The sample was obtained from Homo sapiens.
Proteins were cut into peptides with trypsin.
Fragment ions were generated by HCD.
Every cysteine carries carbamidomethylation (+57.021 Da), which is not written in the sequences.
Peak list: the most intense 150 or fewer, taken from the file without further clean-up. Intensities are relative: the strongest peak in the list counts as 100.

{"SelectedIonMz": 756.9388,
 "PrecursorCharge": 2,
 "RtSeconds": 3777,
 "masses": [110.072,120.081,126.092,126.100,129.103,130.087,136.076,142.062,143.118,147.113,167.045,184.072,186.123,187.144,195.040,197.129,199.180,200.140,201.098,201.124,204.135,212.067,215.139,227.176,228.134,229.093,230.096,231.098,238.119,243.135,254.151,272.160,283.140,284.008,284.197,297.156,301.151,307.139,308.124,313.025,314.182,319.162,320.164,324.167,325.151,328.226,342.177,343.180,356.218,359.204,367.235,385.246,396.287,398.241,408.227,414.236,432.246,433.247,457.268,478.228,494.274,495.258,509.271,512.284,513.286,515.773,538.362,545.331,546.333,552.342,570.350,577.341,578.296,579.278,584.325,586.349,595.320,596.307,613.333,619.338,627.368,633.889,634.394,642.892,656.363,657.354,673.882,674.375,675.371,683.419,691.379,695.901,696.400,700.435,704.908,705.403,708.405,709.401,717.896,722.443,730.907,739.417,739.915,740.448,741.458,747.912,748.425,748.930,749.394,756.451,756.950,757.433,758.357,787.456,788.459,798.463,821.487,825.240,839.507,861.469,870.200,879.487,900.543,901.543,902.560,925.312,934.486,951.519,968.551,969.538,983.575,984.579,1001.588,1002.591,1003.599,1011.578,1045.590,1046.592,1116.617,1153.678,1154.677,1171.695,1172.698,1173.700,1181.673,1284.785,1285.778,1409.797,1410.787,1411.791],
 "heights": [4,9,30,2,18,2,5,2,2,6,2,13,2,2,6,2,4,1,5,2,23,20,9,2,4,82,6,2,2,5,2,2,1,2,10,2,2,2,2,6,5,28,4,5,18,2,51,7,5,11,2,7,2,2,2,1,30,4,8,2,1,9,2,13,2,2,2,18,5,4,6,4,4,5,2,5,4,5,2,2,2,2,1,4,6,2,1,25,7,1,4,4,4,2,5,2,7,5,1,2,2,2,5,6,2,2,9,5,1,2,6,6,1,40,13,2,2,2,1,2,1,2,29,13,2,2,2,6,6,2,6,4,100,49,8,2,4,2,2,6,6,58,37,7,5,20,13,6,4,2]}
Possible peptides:
- NNLK(+42.01)TLLEILDGK - very high
Mods: acetylation on K4
Formula: C67H117N17O22
Calculated mass: 1511.8559 Da
Backbone bonds with an ion: 11 of 12
Organism: Homo sapiens
Observed mass: 1511.863 Da
Fragment annotation: Imm-K(ac)-NH3 at 126.092 | y(1)-H2O at 129.103 | y(1)-NH3 at 130.087 | Imm-K(ac) at 143.118 | y(1) at 147.113 | y(2)-H2O at 186.123 | internal TL-CO at 187.144 | internal TL-H2O at 197.129 | internal LL-CO at 199.180 | internal NL-CO at 200.140 | a(2) at 201.098 | y(2) at 204.135 | b(2)-NH3 at 212.067 | internal TL at 215.139 | internal LL at 227.176 | internal NL at 228.134 | b(2) at 229.093 | b(2) 13C at 230.096 | b(2) 13C2 at 231.098 | internal LE at 243.135 | internal K(+42.01)T-H2O at 254.151 | internal K(+42.01)T at 272.160 | internal LK(+42.01) at 284.197 | y(3)-H2O at 301.151 | a(3) at 314.182 | y(3) at 319.162 | y(3) 13C at 320.164 | b(3)-H2O at 324.167 | b(3)-NH3 at 325.151 | internal TLL at 328.226 | b(3) at 342.177 | b(3) 13C at 343.180 | internal LLE at 356.218 | internal LK(+42.01)T-H2O at 367.235 | internal LK(+42.01)T at 385.246 | internal NLK(+42.01) at 398.241 | y(4)-H2O at 414.236 | y(4) at 432.246 | y(4) 13C at 433.247 | internal TLLE at 457.268 | b(4)-H2O at 494.274 | b(4)-NH3 at 495.258 | b(4) at 512.284 | b(4) 13C at 513.286 | y(5) at 545.331 | y(5) 13C at 546.333 | y(10)-H2O++ at 577.341 | y(10)++ at 586.349 | b(5)-H2O at 595.320 | b(5)-NH3 at 596.307 | b(5) at 613.333 | y(11)-H2O++ at 633.889 | y(11)-H2O++ 13C at 634.394 | y(11)++ at 642.892 | y(6)-H2O at 656.363 | y(6) at 674.375 | b(6)-H2O at 708.405 | p-NH3++ at 748.425 | p-NH3++ 13C at 748.930 | y(7) at 787.456 | y(7) 13C at 788.459 | b(7)-H2O at 821.487 | b(7) at 839.507 | y(8) at 900.543 | y(8) 13C at 901.543 | b(8)-NH3 at 951.519 | b(8) at 968.551 | y(9)-H2O at 983.575 | y(9)-H2O 13C at 984.579 | y(9) at 1001.588 | y(9) 13C at 1002.591 | y(9) 13C2 at 1003.599 | y(10)-H2O at 1153.678 | y(10)-H2O 13C at 1154.677 | y(10) at 1171.695 | y(10) 13C at 1172.698 | y(10) 13C2 at 1173.700 | y(11) at 1284.785 | y(11) 13C at 1285.778